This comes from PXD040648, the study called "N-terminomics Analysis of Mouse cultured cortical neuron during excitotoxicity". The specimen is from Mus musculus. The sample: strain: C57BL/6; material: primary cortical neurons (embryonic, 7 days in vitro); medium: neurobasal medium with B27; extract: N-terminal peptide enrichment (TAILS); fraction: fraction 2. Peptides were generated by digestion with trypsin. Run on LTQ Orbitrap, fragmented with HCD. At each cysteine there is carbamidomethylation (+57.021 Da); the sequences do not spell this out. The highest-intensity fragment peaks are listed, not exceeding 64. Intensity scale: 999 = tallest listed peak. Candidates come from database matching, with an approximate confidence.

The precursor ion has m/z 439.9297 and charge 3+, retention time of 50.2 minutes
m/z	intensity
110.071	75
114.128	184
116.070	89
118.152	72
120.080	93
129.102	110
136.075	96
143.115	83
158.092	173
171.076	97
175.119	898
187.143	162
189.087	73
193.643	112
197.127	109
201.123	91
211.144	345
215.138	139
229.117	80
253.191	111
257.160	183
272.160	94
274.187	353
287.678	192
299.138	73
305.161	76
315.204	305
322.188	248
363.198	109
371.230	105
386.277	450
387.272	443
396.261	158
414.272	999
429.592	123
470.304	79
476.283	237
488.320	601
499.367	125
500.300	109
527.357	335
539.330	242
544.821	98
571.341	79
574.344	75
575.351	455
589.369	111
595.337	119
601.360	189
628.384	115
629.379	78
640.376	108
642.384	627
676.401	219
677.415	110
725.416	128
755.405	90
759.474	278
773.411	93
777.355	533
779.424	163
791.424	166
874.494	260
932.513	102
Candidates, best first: {"AK(+28.03)SVIDTSTIVR": "85%"}
Mods: dimethylation on K2
Mass error: +0.7 ppm
Matched intensity: 59%
Observed mass: 1316.767 Da
Peak labels:
175.119 y1
274.187 y2
387.272 y3
488.320 y4
575.351 y5
676.401 y6
791.424 y7
315.204 b3
414.272 b4
527.357 b5
642.384 b6
158.092 y1-NH3
257.160 y2-NH3
773.411 y7-H2O
211.144 b2-NH3
396.261 b4-H2O
725.416 b7-H2O
386.277 a4
171.076 TS-H2O internal
187.143 TI-CO internal
189.087 TS internal
197.127 TI-H2O internal
201.123 ID-CO internal
215.138 TI internal
229.117 ID internal